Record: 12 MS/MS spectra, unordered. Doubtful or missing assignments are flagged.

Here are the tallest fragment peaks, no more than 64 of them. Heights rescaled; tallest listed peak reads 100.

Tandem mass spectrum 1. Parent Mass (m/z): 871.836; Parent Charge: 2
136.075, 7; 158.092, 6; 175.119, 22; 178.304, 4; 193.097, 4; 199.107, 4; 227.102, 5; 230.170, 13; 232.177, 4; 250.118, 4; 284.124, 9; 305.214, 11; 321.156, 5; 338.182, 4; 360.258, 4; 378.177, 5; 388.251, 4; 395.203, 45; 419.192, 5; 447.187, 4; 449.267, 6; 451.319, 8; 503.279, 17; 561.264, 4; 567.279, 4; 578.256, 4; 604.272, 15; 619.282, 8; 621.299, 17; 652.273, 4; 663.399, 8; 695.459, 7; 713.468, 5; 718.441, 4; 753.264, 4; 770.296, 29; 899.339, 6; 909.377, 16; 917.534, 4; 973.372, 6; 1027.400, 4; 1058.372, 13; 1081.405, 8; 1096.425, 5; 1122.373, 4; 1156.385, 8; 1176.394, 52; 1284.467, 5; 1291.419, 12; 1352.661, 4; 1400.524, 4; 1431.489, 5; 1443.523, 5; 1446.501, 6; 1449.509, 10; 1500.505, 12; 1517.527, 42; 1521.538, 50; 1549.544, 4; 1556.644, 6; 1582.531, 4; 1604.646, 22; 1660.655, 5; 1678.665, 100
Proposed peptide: [+304.2071]-M[+15.9949]DC[+45.9877]QEC[+45.9877]PEGYR 90%
Precursor neutral mass: 1741.657 Da
Annotated peaks:
mz,ion
136.08,imm Y
158.09,y1-NH3
175.12,y1
284.12,internal PEG
305.21,tag ion
321.16,y2-NH3
338.18,y2
378.18,y3-NH3
395.20,y3
447.19,internal PEGY
503.28,b2-CH4SO
567.28,b2
604.27,y5-NH3
621.30,y5
652.27,b3-CH4SO
753.26,y6-NH3
770.30,y6
899.34,y7
909.38,b5-CH4SO
973.37,b5
1027.40,y8
1058.37,b6-CH4SO
1122.37,b6
1176.39,y9
1284.47,b8-CH4SO
1291.42,y10

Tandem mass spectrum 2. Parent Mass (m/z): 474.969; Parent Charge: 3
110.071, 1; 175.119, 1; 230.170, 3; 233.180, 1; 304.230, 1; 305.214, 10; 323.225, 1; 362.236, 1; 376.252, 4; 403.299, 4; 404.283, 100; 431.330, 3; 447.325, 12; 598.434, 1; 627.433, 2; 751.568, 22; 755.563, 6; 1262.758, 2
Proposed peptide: (tmtpro)-VSEVK(tmtpro)PR 85%
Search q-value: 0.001
Precursor neutral mass: 1421.885 Da
Annotated peaks:
mz,ion
175.12,y1
305.21,tag ion
404.28,b1

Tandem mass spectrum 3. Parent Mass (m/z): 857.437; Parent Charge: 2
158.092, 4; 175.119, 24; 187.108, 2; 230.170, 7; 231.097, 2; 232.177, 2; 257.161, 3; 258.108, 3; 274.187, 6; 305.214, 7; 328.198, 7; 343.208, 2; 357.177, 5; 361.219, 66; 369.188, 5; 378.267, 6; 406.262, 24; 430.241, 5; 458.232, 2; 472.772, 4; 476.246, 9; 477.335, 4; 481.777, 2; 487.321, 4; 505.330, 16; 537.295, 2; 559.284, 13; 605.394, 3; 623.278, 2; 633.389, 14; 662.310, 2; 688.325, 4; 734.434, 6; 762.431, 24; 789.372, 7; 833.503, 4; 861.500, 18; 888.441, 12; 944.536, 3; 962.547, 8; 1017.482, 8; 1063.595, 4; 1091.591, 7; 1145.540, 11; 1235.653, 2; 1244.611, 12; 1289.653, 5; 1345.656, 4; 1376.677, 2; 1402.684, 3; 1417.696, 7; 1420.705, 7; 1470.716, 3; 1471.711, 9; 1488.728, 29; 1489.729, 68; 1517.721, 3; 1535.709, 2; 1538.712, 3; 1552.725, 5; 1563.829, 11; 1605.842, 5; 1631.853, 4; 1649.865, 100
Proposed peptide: (tmtpro)-TVQEVTEM(ox)DSVR 99%
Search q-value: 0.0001
Precursor neutral mass: 1712.859 Da
Annotated peaks:
mz,ion
158.09,y1-NH3
175.12,y1
257.16,y2-NH3
274.19,y2
305.21,tag ion
343.21,y3-H2O
357.18,internal VQE
361.22,y3
378.27,a1
406.26,b1
458.23,y4-H2O
476.25,y4
477.34,a2
487.32,b2-H2O
505.33,b2
559.28,y5-CH4SO
605.39,a3
623.28,y5
633.39,b3
688.33,y6-CH4SO
734.43,a4
762.43,b4
789.37,y7-CH4SO
833.50,a5
861.50,b5
888.44,y8-CH4SO
944.54,b6-H2O
962.55,b6
1017.48,y9-CH4SO
1063.60,a7
1091.59,b7
1145.54,y10-CH4SO
1244.61,y11-CH4SO
1289.65,b9-CH4SO
1376.68,b10-CH4SO

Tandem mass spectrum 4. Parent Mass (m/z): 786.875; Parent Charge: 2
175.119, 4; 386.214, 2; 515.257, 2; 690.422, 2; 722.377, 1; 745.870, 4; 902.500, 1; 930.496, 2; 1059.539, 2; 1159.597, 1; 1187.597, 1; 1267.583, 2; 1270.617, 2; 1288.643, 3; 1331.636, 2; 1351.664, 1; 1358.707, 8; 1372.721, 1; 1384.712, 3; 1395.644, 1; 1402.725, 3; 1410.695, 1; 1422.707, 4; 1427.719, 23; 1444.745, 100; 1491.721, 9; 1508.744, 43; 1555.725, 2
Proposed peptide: (tmtpro)-QREM(ox)EEQM(ox)R 60%
Precursor neutral mass: 1571.735 Da
Annotated peaks:
mz,ion
175.12,y1
386.21,y3-CH4SO
515.26,y4-CH4SO
690.42,a3
930.50,b5-CH4SO
1059.54,b6-CH4SO
1187.60,b7-CH4SO

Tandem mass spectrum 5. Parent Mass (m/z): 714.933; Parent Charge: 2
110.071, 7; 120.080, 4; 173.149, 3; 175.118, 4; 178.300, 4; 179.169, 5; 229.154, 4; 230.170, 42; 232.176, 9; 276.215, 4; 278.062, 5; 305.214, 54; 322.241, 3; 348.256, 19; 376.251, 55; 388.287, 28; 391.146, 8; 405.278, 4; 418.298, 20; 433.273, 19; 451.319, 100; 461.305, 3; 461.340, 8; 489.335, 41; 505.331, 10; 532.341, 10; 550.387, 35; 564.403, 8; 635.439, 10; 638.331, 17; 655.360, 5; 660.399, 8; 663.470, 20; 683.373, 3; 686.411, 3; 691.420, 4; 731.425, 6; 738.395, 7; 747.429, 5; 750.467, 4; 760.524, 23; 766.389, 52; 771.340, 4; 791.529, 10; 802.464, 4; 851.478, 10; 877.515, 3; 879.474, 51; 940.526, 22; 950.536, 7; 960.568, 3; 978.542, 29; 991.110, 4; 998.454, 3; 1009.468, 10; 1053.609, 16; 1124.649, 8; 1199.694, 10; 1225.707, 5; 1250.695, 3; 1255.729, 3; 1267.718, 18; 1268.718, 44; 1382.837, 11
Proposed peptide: [+304.2071]-AIC[+45.9877]QLVK[+304.2071] 90%
Precursor neutral mass: 1427.851 Da
Annotated peaks:
mz,ion
278.06,internal C[+45.9877]Q
305.21,tag ion
348.26,a1
376.25,b1
391.15,internal IC[+45.9877]Q
451.32,y1
461.34,a2
489.34,b2
550.39,y2
638.33,b3
663.47,y3
738.40,a4
766.39,b4
791.53,y4
851.48,a5
879.47,b5
940.53,y5
978.54,b6
1053.61,y6

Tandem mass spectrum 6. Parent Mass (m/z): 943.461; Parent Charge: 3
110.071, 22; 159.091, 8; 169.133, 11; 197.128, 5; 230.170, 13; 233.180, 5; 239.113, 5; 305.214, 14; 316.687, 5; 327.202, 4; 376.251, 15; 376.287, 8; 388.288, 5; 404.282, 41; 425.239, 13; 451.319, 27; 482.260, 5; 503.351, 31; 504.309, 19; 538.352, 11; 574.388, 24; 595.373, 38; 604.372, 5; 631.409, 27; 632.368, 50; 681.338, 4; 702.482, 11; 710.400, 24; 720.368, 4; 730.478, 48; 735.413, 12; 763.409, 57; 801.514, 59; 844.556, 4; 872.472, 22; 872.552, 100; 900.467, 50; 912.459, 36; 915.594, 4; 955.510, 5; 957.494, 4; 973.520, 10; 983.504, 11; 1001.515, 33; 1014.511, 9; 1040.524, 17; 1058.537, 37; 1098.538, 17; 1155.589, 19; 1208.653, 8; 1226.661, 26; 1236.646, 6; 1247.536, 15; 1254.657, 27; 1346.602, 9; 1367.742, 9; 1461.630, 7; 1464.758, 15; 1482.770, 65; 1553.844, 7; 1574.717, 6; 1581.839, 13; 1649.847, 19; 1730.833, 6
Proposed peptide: [+304.2071]-AQQMHTGPVLDVC[+45.9877]WSDDGSK[+304.2071] 90%
Precursor neutral mass: 2827.361 Da
Annotated peaks:
mz,ion
110.07,imm H
159.09,imm W
169.13,internal PV-CO
197.13,internal PV
239.11,internal HT
305.21,tag ion
376.25,b1
425.24,internal PVLD
451.32,y1
504.31,b2
538.35,y2
595.37,y3
604.37,a3
632.37,b3
710.40,y4
735.41,a4
763.41,b4
872.47,a5
900.47,b5
912.46,y6
973.52,a6
983.50,b6-H2O
1001.52,b6
1040.52,b7-H2O
1058.54,b7
1098.54,y7
1155.59,b8
1226.66,a9
1236.65,b9-H2O
1247.54,y8
1254.66,b9
1346.60,y9
1367.74,b10
1461.63,y10
1464.76,b11-H2O
1482.77,b11
1553.84,a12
1574.72,y11
1581.84,b12
1730.83,b13

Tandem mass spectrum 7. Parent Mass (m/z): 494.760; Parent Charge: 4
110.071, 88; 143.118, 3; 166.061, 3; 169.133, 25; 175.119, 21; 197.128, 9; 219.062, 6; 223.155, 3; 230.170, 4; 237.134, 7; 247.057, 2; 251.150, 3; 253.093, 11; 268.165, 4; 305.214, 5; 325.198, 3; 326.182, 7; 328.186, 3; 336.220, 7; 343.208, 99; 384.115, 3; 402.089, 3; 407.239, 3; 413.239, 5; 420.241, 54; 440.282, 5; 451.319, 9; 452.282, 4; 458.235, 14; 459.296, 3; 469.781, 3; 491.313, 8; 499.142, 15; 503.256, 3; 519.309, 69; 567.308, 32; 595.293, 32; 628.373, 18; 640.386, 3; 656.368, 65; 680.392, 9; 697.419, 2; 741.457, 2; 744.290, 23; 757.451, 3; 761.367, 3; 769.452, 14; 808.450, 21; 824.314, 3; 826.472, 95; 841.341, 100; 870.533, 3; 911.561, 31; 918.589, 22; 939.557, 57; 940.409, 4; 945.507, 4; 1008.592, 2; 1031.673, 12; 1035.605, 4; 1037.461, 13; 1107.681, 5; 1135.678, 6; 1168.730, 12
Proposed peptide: [+304.2071]-DVHLGLPVPC[+45.9877]HDPAR 90%
Precursor neutral mass: 1975.011 Da
Annotated peaks:
mz,ion
110.07,imm H
169.13,internal PV-CO
175.12,y1
197.13,internal PV
219.06,internal PC[+45.9877]-CO
223.16,internal HL-CO
237.13,internal VH
247.06,internal PC[+45.9877]
251.15,internal HL
253.09,internal HD
268.17,internal GLP
305.21,tag ion
325.20,y3-H2O
326.18,y3-NH3
343.21,y3
384.12,internal PC[+45.9877]H
402.09,internal C[+45.9877]HD
407.24,internal VHLG
420.24,b1
458.24,y4
491.31,a2
499.14,internal PC[+45.9877]HD
519.31,b2
595.29,y5
628.37,a3
656.37,b3
741.46,a4
744.29,y6
769.45,b4
824.31,y7-NH3
826.47,b5
841.34,y7
911.56,a6
939.56,b6
940.41,y8
1037.46,y9
1107.68,a8
1135.68,b8

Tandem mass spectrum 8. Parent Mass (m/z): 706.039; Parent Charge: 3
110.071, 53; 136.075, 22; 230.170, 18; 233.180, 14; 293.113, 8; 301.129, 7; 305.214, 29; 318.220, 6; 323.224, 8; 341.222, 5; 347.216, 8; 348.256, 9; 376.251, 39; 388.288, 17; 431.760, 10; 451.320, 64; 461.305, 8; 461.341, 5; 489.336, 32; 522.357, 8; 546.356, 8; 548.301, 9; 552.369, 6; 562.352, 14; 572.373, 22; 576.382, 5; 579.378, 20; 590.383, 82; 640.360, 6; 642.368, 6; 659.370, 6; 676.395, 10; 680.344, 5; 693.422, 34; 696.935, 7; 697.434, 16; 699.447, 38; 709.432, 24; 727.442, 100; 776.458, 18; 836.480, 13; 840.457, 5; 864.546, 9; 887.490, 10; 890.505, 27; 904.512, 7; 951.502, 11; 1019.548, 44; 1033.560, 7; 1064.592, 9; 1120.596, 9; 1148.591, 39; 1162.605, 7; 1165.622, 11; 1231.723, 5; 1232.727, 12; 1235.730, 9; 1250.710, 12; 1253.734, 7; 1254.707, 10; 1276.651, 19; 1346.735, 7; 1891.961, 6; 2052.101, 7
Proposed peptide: (tmtpro)-AITHYEEQM(ox)NQK(tmtpro) 99%
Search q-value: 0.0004
Precursor neutral mass: 2115.095 Da
Annotated peaks:
mz,ion
110.07,imm H
136.08,imm Y
293.11,internal YE
301.13,internal HY
305.21,tag ion
347.22,y3 2+
348.26,a1
376.25,b1
451.32,y1
461.34,a2
489.34,b2
562.35,y2-NH3
572.37,b3-H2O
579.38,y2
590.38,b3
676.40,y3-NH3
693.42,y3
699.45,a4
709.43,b4-H2O
727.44,b4
776.46,y4-CH4SO
840.46,y4
890.51,b5
904.51,y5-CH4SO
1019.55,b6
1033.56,y6-CH4SO
1120.60,a7
1148.59,b7
1162.61,y7-CH4SO
1276.65,b8

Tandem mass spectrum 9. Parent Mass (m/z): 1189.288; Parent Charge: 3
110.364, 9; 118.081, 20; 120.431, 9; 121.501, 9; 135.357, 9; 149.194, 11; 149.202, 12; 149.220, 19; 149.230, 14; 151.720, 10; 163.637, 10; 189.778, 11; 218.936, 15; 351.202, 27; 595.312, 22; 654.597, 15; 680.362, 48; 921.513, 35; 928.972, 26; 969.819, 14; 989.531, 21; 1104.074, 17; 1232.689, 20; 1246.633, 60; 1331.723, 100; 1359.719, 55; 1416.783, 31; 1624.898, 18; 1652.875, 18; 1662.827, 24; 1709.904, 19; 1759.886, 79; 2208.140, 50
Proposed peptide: [+304.2071]-RGSGTPEAEGLPPVGPPPC[+45.9877]PSPTLPGPLPTPSR 90%
Precursor neutral mass: 3564.842 Da
Annotated peaks:
mz,ion
351.20,internal PPVG
595.31,b9 2+
680.36,b11 2+
921.51,y9
928.97,y18 2+
989.53,b7
1104.07,y22 2+
1232.69,y12
1246.63,b10
1331.72,a11
1359.72,b11
1416.78,y14
1624.90,a14
1652.88,b14
1662.83,y16
1709.90,b15
1759.89,y17

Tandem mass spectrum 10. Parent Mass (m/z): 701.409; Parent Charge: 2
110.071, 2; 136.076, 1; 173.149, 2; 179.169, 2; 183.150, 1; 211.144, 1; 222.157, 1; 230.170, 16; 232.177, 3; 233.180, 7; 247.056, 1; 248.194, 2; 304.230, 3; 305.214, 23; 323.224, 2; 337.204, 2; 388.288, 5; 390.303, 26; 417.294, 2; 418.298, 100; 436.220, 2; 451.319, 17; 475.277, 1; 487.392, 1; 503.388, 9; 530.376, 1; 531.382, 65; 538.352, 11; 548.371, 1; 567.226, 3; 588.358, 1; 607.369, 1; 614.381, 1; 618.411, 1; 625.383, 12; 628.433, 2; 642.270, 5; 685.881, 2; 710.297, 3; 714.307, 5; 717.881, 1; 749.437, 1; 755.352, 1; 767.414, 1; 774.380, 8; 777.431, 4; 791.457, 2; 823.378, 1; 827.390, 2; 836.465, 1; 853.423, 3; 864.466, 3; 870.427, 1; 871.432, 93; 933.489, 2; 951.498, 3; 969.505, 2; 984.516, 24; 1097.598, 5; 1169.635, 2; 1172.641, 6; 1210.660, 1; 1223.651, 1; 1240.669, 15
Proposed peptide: [+304.2071]-LLPC[+45.9877]SSK[+304.2071] 90%
Precursor neutral mass: 1400.803 Da
Annotated peaks:
mz,ion
183.15,internal LP-CO
211.14,internal LP
247.06,internal PC[+45.9877]
305.21,tag ion
390.30,a1
418.30,b1
436.22,y5 2+
451.32,y1
503.39,a2
531.38,b2
538.35,y2
607.37,y3-H2O
625.38,y3
628.43,b3
749.44,a4
774.38,y4
777.43,b4
836.47,a5
853.42,y5-H2O
864.47,b5
871.43,y5
933.49,b6-H2O
951.50,b6
984.52,y6

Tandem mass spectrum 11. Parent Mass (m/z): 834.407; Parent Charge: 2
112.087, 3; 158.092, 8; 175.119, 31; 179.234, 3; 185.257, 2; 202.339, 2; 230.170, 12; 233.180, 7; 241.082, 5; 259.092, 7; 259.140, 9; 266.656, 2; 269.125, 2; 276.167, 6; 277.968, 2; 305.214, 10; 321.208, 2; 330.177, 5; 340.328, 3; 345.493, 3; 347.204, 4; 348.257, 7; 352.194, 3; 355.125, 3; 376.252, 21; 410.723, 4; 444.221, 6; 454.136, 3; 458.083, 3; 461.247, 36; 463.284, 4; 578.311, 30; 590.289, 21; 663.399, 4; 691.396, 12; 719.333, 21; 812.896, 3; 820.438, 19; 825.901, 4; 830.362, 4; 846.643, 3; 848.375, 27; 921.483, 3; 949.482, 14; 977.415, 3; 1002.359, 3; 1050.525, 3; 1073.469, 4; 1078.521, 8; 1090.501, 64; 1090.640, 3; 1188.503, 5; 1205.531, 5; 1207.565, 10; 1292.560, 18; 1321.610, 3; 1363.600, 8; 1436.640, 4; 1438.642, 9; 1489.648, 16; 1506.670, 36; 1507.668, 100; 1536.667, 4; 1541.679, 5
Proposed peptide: (tmtpro)-ASDLEEEENATR 99%
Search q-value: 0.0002
Precursor neutral mass: 1666.799 Da
Annotated peaks:
mz,ion
112.09,imm R-NH3
158.09,y1-NH3
175.12,y1
241.08,internal EE-H2O
259.09,internal EE
259.14,y2-NH3
276.17,y2
305.21,tag ion
330.18,y3-NH3
347.20,y3
348.26,a1
376.25,b1
444.22,y4-NH3
461.25,y4
463.28,b2
578.31,b3
590.29,y5
663.40,a4
691.40,b4
719.33,y6
820.44,b5
830.36,y7-H2O
848.38,y7
921.48,a6
949.48,b6
977.42,y8
1050.53,a7
1073.47,y9-NH3
1078.52,b7
1090.50,y9
1188.50,y10-NH3
1205.53,y10
1207.57,b8
1292.56,y11
1321.61,b9

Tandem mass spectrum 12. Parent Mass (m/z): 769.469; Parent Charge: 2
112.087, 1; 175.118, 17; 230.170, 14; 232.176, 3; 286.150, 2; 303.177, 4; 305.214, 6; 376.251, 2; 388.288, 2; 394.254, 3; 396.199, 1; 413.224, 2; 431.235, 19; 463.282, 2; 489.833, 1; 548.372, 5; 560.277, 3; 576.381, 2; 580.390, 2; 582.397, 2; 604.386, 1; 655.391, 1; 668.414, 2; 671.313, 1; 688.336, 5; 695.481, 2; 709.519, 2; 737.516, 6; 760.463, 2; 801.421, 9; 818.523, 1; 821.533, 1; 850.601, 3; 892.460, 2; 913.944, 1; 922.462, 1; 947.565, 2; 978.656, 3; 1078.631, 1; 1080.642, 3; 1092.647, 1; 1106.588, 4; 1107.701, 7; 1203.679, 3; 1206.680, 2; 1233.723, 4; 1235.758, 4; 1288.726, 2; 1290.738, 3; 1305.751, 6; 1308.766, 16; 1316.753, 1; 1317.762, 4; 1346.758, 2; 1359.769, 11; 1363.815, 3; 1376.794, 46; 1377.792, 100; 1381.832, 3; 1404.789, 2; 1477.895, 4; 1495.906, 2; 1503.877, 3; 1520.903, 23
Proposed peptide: (tmtpro)-K(tmtpro)LQEQQR 99%
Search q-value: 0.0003
Precursor neutral mass: 1536.923 Da
Annotated peaks:
mz,ion
112.09,imm R-NH3
175.12,y1
286.15,y2-NH3
303.18,y2
305.21,tag ion
413.22,y3-H2O
431.24,y3
560.28,y4
671.31,y5-NH3
688.34,y5
709.52,a1
737.52,b1
760.46,precursor-H2O 2+
801.42,y6
850.60,b2
978.66,b3
1107.70,b4
1235.76,b5
1363.82,b6

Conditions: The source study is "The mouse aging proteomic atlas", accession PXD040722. In terms of species, the sample is from Mus musculus. Protein digestion was performed with trypsin. Tandem mass spectra were obtained on Orbitrap Fusion Lumos.